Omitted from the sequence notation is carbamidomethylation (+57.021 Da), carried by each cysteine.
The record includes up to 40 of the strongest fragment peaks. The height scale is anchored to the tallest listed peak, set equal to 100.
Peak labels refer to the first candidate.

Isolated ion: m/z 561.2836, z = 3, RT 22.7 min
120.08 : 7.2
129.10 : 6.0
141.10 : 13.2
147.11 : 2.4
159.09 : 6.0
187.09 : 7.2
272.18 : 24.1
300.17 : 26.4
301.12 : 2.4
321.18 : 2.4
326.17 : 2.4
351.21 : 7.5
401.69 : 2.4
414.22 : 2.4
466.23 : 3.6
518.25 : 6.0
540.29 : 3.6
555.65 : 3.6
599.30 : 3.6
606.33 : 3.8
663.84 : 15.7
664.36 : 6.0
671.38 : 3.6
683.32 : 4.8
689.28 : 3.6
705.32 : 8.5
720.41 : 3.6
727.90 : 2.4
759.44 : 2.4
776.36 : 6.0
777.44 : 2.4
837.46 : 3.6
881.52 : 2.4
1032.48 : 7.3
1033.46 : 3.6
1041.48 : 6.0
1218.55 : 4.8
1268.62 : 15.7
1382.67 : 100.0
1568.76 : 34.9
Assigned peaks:
147.11 → y1
351.21 → y3
466.23 → y4
1041.48 → y9
599.30 → y10^2
1268.62 → y11
1382.67 → y12
1568.76 → y13
300.17 → b2
414.22 → b3
321.18 → b5^2
683.32 → y12-NH3^2
776.36 → y13-NH3^2
720.41 → b6-H2O
272.18 → a2
120.08 → imm F
159.09 → imm W
Sequence: LWNARPTTEFDFGK - near certain
Modifications: none; Formula: C78H112N20O22; Theoretical neutral mass: 1680.8260 Da; Explained intensity: 69%; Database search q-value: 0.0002; Order taken from the database: P6-F10, F12-G13

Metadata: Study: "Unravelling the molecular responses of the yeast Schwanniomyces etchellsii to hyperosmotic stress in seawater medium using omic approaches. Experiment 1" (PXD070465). Experimental condition: organism: Schwanniomyces etchellsii; strain: CECT 11406; material: yeast cells. Proteolysis: trypsin. Acquisition was done on TripleTOF 6600+.